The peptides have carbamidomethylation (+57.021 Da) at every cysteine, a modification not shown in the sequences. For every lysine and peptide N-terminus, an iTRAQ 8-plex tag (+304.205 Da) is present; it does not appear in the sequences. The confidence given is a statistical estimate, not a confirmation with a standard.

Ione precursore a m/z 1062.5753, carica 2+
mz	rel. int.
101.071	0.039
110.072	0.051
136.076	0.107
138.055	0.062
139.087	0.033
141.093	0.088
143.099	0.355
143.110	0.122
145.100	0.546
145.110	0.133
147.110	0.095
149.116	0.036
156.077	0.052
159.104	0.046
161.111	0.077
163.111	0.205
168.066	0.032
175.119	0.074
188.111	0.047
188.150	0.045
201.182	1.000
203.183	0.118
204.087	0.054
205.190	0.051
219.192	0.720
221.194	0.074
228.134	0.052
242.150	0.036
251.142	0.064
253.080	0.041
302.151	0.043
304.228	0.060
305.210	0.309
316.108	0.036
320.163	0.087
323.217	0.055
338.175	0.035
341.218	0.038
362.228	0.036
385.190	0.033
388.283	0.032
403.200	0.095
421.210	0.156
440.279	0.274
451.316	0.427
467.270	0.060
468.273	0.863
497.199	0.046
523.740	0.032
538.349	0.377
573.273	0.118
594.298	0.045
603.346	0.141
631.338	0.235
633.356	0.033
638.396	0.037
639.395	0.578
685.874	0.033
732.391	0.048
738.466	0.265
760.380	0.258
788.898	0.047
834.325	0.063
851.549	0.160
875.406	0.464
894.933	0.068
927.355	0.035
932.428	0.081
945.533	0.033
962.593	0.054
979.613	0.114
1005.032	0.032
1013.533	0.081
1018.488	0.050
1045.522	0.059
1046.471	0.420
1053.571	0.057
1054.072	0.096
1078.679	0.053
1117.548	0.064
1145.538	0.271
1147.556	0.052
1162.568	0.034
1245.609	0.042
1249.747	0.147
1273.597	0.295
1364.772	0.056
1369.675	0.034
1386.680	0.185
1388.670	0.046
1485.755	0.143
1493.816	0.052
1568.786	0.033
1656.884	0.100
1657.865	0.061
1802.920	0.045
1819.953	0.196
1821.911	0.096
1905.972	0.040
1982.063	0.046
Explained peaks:
immonium Q	101.071
immonium Y	136.076
internal VQ	228.134
internal QL	242.150
intact tag	305.210
internal VQL	341.218
a1+	440.279
y1+	451.316
b1+	468.273
y2+	538.349
a2+	603.346
b2+	631.338
y3+	639.395
a3+	732.391
y4+	738.466
b3+	760.380
y5+	851.549
b4+	875.406
b5+	932.428
y6+	979.613
b6+	1046.471
p-H2O++	1053.571
p-H2O++ M+1	1054.072
y7+	1078.679
a7+	1117.548
b7+	1145.538
a8+	1245.609
y9+	1249.747
b8+	1273.597
y10+	1364.772
b9+	1386.680
b10+	1485.755
y11+	1493.816
b11-H2O+	1568.786
y12+	1656.884
Candidate: YYEDGNVQLVTSK - 99%
Precursor mass error: +0.0 ppm | Matched intensity: 52% | Measured neutral mass: 2123.136 Da | Termini: one end was not made by the enzyme | Residues whose order the peaks leave open: none

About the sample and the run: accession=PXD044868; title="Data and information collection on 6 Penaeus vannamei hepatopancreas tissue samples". The sample material stems from Penaeus vannamei. The sample: material: hepatopancreas; treatment: white spot syndrome virus infection; time: 12 h post infection. Digest: trypsin. Measurements were performed with Q Exactive HF as the instrument.